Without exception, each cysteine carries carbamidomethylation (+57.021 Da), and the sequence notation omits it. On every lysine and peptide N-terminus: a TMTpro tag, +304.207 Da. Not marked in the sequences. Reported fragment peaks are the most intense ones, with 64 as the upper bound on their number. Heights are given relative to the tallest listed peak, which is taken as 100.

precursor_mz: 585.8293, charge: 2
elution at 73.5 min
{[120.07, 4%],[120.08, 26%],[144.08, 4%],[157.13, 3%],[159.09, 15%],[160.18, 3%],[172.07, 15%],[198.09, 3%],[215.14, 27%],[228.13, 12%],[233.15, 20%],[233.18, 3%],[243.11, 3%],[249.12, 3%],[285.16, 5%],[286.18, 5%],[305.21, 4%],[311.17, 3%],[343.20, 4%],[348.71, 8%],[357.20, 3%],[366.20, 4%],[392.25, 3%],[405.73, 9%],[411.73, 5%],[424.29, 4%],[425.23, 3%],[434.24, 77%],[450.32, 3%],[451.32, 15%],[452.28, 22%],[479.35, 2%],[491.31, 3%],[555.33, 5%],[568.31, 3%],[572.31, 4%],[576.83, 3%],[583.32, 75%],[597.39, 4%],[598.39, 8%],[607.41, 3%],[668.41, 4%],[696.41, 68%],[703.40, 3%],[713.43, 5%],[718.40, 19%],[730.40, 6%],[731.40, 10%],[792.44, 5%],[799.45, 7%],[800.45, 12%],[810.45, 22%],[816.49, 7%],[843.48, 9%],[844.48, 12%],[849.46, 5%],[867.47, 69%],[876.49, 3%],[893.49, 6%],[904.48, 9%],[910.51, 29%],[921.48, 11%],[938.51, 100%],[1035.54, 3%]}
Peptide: FMLNGALT (firm)
Modified residues: only the fixed ones
Molecular formula: C47[13C]7H88N10[15N]2O14S
Precursor error: +0.1 ppm
Intensity explained: 65%
Backbone bonds with an ion: 7 of 7
Observed mass: 1169.644 Da
Termini: one end was not made by the enzyme
Order taken from the database: none
Ions assigned: {"120.07": "y1", "233.15": "y2", "452.28": "b1", "583.32": "b2", "696.41": "b3", "810.45": "b4", "867.47": "b5", "938.51": "b6", "215.14": "y2-H2O", "286.18": "y3-H2O", "343.20": "y4-H2O", "792.44": "b4-H2O", "849.46": "b5-H2O", "921.48": "b6-NH3", "424.29": "a1", "555.33": "a2", "668.41": "a3", "910.51": "a6", "576.83": "parent-H2O++", "144.08": "internal-NG-CO", "172.07": "internal-NG", "228.13": "internal-LN", "243.11": "internal-NGA", "285.16": "internal-LNG", "120.08": "F immonium", "305.21": "cleaved tag"}

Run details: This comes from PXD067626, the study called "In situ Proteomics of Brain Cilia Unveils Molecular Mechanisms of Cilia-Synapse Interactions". The sample comes from Mus musculus. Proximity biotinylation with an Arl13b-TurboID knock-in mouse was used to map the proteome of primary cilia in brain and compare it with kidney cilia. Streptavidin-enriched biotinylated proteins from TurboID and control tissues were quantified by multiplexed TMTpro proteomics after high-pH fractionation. Sample conditions: extract: streptavidin-enriched biotinylated proteins; fraction: fraction 9. The protease here was trypsin. Fragmentation = HCD.